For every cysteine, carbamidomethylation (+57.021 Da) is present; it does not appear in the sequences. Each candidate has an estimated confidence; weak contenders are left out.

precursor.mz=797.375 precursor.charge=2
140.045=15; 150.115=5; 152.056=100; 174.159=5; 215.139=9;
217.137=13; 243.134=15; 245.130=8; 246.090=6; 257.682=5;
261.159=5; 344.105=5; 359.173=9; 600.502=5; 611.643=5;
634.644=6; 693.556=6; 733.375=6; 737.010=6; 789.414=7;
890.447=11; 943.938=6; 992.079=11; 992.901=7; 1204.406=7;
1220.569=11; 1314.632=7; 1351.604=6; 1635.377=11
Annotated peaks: y7 at 789.414 | y8 at 890.447 | y11 at 1220.569 | y12 at 1351.604 | b2 at 243.134 | a2 at 215.139
Candidates, best first: {"IEMNSETGDEIISR": "high, 90%"}
Elemental formula: C64H108N18O27S; Explained intensity: 19%; From protein: DUF5683 domain-containing protein (CELE_R144.11, Q95QB7); Protein positions: 128-141; Taxon: Caenorhabditis elegans

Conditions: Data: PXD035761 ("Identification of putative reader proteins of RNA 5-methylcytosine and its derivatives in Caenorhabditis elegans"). Sample: Caenorhabditis elegans. Conditions of this sample: material: whole worm lysate, RNA bait pulldown; time: gravid adult; medium: NGM plates with E. coli HB101. Cleaved with trypsin. What were the spectra measured on? Q Exactive. The software merged each recognised isotope cluster into one peak at charge 1.